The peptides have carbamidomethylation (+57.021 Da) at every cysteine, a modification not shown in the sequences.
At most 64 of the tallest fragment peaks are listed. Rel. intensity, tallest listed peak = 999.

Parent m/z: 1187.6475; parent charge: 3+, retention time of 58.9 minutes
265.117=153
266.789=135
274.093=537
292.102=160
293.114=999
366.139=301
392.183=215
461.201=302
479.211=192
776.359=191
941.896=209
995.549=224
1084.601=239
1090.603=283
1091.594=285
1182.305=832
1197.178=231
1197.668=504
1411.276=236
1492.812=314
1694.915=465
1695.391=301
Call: YEVSVYALKDTLTSRPAQGVITTLENVSPPRR - 60%; alternatively something else - 40%
Matched peaks:
* 293.11 = b2
* 461.20 = b4-H2O
* 1197.18 = y22^2
* 392.18 = b3
* 479.21 = b4
* 265.12 = a2

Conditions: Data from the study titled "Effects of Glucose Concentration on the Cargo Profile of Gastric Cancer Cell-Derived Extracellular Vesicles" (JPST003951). This one is from Mus musculus. The sample: strain: GAN-KP gastric cancer cells; material: extracellular vesicles from conditioned medium. Protein cleavage by trypsin. Data were collected on Q Exactive.